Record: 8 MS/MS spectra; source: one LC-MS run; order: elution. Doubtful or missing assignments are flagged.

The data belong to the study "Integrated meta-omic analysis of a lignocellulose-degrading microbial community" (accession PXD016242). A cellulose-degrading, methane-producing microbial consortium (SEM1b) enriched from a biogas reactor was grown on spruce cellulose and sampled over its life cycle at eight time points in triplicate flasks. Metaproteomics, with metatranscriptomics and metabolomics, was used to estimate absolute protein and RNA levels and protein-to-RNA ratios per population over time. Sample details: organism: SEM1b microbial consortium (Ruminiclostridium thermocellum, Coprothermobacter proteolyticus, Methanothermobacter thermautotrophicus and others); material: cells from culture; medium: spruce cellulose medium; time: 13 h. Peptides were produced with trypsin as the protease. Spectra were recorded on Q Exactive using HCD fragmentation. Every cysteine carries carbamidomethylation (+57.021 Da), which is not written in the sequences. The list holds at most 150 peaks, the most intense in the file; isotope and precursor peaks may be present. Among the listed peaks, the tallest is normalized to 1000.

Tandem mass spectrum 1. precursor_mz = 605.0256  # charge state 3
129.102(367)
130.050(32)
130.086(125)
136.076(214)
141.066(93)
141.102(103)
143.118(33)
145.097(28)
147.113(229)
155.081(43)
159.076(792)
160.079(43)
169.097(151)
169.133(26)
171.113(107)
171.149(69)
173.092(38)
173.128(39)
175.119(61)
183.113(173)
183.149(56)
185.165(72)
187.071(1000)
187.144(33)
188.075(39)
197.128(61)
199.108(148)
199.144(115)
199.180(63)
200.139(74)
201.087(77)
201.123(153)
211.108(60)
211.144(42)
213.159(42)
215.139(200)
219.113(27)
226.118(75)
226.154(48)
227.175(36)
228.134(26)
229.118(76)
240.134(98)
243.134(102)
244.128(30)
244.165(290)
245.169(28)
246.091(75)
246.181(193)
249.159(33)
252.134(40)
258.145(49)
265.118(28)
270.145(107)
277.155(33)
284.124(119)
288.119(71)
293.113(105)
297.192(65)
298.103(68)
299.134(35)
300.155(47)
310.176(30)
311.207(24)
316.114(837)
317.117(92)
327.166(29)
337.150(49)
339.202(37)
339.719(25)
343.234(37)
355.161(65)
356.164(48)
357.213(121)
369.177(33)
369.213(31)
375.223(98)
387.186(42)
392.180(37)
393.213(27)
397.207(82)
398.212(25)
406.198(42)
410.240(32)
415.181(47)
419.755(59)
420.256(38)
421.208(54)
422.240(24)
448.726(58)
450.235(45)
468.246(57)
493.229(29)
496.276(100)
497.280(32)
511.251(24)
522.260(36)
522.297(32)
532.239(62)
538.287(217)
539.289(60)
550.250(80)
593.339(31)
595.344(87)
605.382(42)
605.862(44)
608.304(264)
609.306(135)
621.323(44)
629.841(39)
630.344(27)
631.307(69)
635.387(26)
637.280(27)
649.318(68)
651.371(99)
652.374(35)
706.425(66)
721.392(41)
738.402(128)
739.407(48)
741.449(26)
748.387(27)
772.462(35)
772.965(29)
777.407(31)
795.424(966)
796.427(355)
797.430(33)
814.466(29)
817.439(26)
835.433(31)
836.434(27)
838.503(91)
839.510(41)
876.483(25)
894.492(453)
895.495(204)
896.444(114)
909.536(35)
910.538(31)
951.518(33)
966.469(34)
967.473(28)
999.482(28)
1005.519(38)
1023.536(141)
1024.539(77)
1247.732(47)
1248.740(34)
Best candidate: TPAPAKPGAIAPADIVVPK
Probability correct: 90%
PTMs: none
Protein: Large ribosomal subunit protein uL10 (rpl10, A0A842YNP8)
Protein's organism: Methanothermobacter thermautotrophicus
Measured neutral mass: 1812.055 Da
Fragment annotation: y(1)-H2O (129.102), y(2) (244.165), y(1) (147.113), b(2) (199.108), y(1)-NH3 (130.086), a(2) (171.113), b(3) (270.145), y(8) (838.503), y(8)²⁺ (419.755), y(2)-H2O (226.154), y(13) (1247.732), b(14)-NH3²⁺ (621.323), y(8) iso1 (839.510), b(3)-H2O (252.134), b(14)²⁺ (629.841), y(8)²⁺ iso1 (420.256), y(3) (343.234), y(9) (909.536), y(16)²⁺ (772.462), y(13) iso1 (1248.740), y(9) iso1 (910.538), y(16)²⁺ iso1 (772.965), y(2) iso1 (245.169), b(14)²⁺ iso1 (630.344), y(7) (741.449)
Another precursor seems to contribute: DAEVGSLYEVK/2 at m/z 605.30, with b(2) (187.071), y(2) (246.181), b(3) (316.114), y(3) (375.223), b(4) (415.181), y(4) (538.287), y(5) (651.371), y(6) (738.402), y(7) (795.424), y(8) (894.492), y(9) (1023.536)

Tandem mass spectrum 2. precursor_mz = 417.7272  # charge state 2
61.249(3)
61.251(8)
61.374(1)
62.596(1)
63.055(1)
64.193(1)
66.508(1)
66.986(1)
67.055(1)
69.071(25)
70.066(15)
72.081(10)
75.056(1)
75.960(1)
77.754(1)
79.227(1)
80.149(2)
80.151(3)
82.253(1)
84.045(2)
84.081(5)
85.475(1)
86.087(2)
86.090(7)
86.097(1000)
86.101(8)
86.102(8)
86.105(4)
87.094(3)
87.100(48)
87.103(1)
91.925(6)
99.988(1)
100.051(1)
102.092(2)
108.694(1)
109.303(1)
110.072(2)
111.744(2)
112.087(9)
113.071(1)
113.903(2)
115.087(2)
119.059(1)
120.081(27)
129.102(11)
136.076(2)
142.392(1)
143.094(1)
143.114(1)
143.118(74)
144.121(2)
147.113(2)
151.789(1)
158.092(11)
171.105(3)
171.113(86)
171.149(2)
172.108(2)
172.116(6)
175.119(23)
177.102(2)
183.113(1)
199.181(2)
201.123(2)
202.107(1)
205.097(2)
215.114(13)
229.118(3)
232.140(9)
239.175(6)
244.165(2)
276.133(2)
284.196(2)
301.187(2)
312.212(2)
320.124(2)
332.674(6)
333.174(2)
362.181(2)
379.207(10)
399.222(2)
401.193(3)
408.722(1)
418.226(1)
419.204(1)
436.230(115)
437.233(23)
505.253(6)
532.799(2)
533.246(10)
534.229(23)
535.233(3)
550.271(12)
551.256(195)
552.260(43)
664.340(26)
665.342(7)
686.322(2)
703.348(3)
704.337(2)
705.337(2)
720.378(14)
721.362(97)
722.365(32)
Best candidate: LGIGGDFR
Probability correct: 85%
Runners-up: something else (15%)
PTMs: none
Measured neutral mass: 833.440 Da
Fragment annotation: imm. L/I (86.097), y(5) (551.256), y(7) (721.362), b(2) (171.113), a(2) (143.118), y(5) iso1 (552.260), y(7) iso1 (722.365), imm. F (120.081), y(6) (664.340), y(1) (175.119), y(5)-NH3 (534.229), y(1)-NH3 (158.092), y(5)-H2O (533.246), imm. R-NH3 (112.087), y(6) iso1 (665.342), b(2) iso1 (172.116), y(6)²⁺ (332.674), y(7)-H2O (703.348), y(5)-NH3 iso1 (535.233), internal GDF (320.124), y(7)-NH3 (704.337), a(2) iso1 (144.121), b(3) (284.196), y(6)²⁺ iso1 (333.174), y(5)²⁺ (276.133), parent-H2O²⁺ (408.722), y(3)-H2O (419.204)

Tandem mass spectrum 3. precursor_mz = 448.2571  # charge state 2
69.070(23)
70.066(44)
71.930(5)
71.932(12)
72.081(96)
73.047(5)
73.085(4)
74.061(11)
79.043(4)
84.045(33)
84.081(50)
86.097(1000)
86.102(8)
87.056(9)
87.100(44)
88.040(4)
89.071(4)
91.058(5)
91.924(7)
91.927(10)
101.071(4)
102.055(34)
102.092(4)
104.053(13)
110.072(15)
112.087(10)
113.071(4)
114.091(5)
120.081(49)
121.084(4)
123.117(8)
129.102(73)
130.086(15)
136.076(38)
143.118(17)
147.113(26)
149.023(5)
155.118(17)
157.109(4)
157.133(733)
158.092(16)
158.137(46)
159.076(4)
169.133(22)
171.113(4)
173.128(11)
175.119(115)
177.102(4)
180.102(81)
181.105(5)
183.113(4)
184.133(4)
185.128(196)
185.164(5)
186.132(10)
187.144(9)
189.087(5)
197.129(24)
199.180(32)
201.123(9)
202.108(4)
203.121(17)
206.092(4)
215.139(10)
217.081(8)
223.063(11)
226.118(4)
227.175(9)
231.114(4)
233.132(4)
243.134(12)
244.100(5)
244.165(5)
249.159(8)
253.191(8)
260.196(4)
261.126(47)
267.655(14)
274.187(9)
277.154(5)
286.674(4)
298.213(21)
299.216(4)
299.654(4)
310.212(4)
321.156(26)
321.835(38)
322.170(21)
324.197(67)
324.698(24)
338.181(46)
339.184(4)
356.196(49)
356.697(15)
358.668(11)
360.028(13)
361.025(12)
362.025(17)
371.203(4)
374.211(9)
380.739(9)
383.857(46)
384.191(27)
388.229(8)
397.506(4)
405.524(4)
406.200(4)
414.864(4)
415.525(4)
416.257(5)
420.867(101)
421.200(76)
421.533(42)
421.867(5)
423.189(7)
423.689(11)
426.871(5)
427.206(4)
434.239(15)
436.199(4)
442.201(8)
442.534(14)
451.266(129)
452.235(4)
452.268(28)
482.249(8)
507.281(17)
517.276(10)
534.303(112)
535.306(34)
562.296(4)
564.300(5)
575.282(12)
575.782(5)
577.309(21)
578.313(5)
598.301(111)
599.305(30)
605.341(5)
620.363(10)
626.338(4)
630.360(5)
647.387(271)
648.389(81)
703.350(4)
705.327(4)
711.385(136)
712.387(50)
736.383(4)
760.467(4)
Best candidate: not identified
Measured neutral mass: 894.500 Da

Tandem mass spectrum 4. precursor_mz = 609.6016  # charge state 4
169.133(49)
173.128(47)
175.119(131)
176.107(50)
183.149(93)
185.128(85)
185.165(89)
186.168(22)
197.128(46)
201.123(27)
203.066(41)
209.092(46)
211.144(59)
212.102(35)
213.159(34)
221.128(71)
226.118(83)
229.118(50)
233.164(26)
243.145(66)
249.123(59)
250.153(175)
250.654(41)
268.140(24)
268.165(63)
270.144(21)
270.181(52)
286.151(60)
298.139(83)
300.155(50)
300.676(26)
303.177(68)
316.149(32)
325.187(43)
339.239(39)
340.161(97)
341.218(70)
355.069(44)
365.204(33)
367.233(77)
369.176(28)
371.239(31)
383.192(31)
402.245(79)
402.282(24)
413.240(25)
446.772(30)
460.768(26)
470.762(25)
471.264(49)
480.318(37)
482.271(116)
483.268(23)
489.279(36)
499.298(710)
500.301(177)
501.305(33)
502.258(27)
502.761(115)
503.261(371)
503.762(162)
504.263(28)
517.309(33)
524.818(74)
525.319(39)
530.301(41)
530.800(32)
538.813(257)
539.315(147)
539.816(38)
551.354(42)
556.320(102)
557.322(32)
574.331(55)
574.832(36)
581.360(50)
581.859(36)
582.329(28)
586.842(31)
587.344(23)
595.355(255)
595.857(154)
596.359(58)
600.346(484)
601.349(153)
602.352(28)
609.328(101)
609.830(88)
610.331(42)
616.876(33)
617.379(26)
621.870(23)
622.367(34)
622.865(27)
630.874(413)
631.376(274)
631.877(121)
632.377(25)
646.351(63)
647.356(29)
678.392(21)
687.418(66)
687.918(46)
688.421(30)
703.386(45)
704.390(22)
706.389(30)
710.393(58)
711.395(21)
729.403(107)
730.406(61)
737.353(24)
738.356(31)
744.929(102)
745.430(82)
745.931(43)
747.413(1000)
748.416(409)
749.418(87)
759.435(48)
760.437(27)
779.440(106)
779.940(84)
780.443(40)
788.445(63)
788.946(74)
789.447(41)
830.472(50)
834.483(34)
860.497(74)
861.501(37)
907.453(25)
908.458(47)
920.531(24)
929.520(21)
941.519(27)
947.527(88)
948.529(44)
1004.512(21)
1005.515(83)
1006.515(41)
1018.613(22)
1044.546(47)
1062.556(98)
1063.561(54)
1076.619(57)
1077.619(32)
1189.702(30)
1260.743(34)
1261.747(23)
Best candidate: unidentified
Measured neutral mass: 2434.377 Da

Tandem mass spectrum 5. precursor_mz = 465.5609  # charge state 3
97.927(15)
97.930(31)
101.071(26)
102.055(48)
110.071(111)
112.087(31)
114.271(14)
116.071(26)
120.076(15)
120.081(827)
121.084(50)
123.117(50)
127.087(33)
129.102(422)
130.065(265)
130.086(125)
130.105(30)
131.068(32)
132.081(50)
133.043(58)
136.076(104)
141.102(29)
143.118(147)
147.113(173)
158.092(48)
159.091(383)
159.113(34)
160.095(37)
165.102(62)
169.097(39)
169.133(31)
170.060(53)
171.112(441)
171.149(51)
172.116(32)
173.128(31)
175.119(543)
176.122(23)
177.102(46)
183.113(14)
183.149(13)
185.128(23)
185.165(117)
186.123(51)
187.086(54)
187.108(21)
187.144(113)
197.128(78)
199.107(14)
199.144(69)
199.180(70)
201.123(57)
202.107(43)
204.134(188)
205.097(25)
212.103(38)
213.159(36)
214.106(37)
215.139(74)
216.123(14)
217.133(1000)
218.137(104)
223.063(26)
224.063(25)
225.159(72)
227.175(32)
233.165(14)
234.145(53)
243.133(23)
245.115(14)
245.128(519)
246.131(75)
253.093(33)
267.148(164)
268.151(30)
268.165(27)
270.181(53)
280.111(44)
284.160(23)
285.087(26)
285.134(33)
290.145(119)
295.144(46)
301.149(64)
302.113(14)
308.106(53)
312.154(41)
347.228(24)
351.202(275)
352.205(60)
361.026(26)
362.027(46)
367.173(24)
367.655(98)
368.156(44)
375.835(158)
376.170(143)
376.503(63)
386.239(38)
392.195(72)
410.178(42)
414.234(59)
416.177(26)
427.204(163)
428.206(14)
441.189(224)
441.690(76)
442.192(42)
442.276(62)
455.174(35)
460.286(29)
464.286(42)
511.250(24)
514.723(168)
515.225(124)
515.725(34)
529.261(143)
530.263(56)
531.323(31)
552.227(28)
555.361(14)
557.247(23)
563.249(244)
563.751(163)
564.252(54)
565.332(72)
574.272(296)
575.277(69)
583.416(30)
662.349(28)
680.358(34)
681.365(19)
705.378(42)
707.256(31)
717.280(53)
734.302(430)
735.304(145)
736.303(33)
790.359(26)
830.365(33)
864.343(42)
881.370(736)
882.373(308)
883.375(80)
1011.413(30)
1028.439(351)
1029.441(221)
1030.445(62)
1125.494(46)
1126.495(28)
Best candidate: unassigned
Measured neutral mass: 1393.661 Da
Several fragments fit a peptide of similar m/z: KGDIDWDTIFGK/3 at m/z 465.57, with y(1) (147.113), b(2) (186.123), y(2) (204.134), b(3) (301.149), y(3) (351.202), b(4) (414.234), y(4) (464.286), b(5) (529.261), y(5) (565.332), y(6) (680.358), b(7) (830.365)

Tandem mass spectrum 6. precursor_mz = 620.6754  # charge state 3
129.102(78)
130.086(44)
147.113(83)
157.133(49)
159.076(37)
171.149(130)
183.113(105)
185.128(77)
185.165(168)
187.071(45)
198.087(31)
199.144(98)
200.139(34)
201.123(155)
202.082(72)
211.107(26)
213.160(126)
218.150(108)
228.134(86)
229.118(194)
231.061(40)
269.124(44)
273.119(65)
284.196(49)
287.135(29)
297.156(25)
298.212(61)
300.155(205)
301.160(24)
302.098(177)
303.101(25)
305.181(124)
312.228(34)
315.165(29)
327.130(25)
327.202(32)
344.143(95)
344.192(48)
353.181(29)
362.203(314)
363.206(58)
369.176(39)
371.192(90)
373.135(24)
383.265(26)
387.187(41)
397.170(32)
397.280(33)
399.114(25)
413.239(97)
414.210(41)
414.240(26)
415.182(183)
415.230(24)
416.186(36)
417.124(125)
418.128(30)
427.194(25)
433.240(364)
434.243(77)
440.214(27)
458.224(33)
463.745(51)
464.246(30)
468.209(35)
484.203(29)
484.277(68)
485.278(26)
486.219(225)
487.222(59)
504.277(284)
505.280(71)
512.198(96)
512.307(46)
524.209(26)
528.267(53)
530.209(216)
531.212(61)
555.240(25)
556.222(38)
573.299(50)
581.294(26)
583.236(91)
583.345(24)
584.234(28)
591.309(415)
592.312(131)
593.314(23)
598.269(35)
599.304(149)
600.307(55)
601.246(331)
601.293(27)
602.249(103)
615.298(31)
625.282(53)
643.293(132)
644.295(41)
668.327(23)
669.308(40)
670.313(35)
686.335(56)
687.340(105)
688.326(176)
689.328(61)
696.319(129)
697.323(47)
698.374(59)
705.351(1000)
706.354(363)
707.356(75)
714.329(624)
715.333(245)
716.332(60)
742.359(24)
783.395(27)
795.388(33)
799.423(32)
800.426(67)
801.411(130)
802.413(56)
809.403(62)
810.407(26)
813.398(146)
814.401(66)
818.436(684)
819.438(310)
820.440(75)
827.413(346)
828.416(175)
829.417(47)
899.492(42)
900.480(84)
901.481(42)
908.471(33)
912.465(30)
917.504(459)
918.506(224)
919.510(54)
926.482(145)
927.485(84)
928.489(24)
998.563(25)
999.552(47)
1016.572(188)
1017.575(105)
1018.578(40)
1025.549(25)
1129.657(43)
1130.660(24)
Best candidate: unknown
Measured neutral mass: 1859.004 Da

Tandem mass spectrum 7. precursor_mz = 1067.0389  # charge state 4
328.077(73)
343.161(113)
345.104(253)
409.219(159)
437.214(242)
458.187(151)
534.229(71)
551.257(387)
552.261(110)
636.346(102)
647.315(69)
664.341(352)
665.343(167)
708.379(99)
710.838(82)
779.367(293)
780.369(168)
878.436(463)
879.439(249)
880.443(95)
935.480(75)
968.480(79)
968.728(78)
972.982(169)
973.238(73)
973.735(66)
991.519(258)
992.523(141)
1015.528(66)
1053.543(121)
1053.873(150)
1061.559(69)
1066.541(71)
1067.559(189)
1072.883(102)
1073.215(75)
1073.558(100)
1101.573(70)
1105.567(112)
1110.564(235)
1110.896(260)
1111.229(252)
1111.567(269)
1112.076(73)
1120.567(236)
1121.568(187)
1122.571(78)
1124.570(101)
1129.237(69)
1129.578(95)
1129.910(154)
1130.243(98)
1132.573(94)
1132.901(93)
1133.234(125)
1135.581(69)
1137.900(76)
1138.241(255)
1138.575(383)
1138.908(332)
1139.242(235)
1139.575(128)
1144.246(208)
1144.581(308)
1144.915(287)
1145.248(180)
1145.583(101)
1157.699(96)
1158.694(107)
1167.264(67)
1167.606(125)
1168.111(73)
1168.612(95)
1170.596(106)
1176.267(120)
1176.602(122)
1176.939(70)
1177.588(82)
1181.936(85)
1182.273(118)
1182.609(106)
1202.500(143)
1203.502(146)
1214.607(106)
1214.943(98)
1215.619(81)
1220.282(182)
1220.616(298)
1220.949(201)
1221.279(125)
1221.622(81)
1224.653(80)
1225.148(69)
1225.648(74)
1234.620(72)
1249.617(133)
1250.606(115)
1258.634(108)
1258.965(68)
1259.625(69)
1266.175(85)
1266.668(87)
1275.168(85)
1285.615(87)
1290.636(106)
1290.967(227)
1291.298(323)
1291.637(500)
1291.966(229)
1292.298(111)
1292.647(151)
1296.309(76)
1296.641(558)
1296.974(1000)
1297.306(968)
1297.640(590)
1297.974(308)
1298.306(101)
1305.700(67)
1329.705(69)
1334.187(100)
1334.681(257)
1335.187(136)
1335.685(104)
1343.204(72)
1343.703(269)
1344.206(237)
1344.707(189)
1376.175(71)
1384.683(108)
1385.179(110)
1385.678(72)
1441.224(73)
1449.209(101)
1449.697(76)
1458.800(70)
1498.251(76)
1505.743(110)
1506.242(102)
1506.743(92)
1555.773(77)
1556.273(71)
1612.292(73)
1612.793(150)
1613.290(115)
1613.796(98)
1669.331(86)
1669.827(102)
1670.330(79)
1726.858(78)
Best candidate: none found
Measured neutral mass: 4264.126 Da

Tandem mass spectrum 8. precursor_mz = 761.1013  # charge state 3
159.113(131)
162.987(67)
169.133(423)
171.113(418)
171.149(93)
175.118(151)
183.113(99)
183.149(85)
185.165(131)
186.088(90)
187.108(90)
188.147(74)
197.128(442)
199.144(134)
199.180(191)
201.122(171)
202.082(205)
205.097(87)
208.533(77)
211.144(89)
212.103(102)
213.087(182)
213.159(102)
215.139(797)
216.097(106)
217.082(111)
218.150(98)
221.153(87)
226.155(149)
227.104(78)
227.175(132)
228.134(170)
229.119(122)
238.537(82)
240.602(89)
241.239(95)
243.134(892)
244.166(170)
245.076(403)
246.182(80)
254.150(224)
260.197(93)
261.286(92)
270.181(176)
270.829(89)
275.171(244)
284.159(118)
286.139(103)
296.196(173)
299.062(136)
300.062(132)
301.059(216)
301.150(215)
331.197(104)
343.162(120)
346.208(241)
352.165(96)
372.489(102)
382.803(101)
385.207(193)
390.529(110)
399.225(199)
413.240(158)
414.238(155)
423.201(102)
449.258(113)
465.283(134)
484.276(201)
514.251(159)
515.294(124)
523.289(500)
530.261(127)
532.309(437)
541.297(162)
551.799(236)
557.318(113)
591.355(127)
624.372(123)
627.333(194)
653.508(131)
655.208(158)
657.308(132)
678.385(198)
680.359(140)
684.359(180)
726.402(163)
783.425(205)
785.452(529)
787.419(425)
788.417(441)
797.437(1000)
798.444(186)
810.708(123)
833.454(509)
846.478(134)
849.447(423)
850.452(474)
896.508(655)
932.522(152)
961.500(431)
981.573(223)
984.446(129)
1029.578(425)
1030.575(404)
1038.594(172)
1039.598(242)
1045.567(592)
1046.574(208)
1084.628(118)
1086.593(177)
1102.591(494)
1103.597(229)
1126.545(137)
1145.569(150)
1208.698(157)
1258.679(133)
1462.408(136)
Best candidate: unassigned
Measured neutral mass: 2280.282 Da